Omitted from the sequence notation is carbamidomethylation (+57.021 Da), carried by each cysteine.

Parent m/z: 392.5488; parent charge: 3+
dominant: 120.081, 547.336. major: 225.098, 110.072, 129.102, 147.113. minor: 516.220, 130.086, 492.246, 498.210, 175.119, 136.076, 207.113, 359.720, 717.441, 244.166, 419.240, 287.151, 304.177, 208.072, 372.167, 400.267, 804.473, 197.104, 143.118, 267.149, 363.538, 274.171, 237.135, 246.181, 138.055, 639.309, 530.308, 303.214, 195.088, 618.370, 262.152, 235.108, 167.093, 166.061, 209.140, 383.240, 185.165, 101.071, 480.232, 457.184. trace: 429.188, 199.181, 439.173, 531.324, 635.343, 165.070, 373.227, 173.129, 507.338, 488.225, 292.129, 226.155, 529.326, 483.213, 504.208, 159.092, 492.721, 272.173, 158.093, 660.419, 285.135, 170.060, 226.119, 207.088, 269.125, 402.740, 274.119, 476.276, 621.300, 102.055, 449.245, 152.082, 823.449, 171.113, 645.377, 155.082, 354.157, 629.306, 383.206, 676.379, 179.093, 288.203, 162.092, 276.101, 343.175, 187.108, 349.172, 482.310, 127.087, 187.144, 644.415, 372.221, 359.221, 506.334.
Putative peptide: SHFSGIFRPK (0.99)
Precursor mass error: -0.1 ppm; Matched intensity: 63%; Bond coverage: 9 of 9; Protein match: Tyrosine-protein kinase Fes/Fps (Fes, P16879); Observed mass: 1174.625 Da; Stretches of unproven order: none
Matched peaks:
- 110.072: immonium H
- 120.081: immonium F
- 129.102: y1-H2O
- 130.086: y1-NH3
- 143.118: int GI-CO
- 147.113: y1
- 171.113: int GI
- 197.104: a2
- 207.088: b2-H2O
- 207.113: int FS-CO
- 225.098: b2
- 226.155: y2-H2O
- 235.108: int FS
- 244.166: y2
- 274.119: int FSG-H2O
- 274.171: y4(2+)
- 285.135: int HF
- 292.129: int FSG
- 304.177: int FR
- 354.157: b3-H2O
- 359.221: y6(2+)
- 363.538: y9(3+)
- 372.167: b3
- 383.240: y3-NH3
- 400.267: y3
- 402.740: y7(2+)
- 429.188: int HFSG
- 476.276: y8(2+)
- 488.225: a5
- 498.210: b5-H2O
- 516.220: b5
- 529.326: y4-H2O
- 530.308: y4-NH3
- 547.336: y4
- 629.306: b6
- 660.419: y5
- 717.441: y6
- 804.473: y7

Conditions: The sample material stems from Mus musculus. Sample conditions: strain: T. gondii ME49 expressing GFP and luciferase; material: bone marrow-derived dendritic cells; treatment: Toxoplasma gondii infection; time: 2 h post-infection. Digestion was done with trypsin. Which instrument and fragmentation? Q Exactive HF and HCD.